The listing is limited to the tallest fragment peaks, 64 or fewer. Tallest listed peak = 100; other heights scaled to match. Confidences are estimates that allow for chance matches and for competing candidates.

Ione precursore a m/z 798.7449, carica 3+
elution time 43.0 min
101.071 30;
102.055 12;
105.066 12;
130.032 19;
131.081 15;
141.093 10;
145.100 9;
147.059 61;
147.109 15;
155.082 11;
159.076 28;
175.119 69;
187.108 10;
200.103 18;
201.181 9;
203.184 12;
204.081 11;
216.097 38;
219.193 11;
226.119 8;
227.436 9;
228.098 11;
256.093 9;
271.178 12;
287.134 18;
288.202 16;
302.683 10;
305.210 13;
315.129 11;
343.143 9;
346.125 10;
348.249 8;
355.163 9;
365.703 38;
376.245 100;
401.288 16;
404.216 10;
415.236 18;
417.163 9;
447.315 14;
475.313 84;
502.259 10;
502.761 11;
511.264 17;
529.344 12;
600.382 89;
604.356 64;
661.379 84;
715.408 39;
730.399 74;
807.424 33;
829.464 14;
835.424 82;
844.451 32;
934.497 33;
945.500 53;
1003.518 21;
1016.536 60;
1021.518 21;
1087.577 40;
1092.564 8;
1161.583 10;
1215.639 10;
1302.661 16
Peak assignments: {"y(1)": 175.119, "y(2)": 288.202, "y(3)": 401.288, "y(4)": 529.344, "y(5)": 600.382, "y(6)": 715.408, "y(7)": 844.451, "y(8)": 945.500, "y(9)": 1016.536, "y(10)": 1087.577, "y(11)": 1215.639, "y(12)": 1302.661, "b(1)": 376.245, "b(2)": 475.313, "b(3)": 604.356, "b(4)": 661.379, "b(5)": 835.424, "b(6)": 934.497, "b(7)": 1021.518, "b(8)": 1092.564, "y(2)-NH3": 271.178, "b(7)-H2O": 1003.518, "b(9)-H2O": 1161.583, "a(1)": 348.249, "a(2)": 447.315, "SA-CO internal": 131.081, "SA internal": 159.076, "VS internal": 187.108, "QA internal": 200.103, "SQ internal": 216.097, "ASQ internal": 287.134, "DAQ internal": 315.129, "TED internal": 346.125, "ATED internal": 417.163, "Q immonium": 101.071, "E immonium": 102.055, "tag ion": 305.210}
Candidate: [+304.2054]-AVEGC[+71.0371]VSASQAATEDAQLLR
Confidence: 90%
Lower-ranked matches: none
Modifications: an iTRAQ 8-plex tag on the N-terminus and propionamide on C5
Elemental formula: C92[13C]7H168N29[15N]O36S
Monoisotopic mass: 2393.2163 Da
Bond coverage: 19 of 19
Measured neutral mass: 2393.213 Da

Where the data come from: Taxonomy: Capra hircus. The sample: strain: Anhui white goat; material: ovary; itraq mix: prepubertal and pubertal ovaries. Enzyme: trypsin. Spectra were acquired on Q Exactive HF.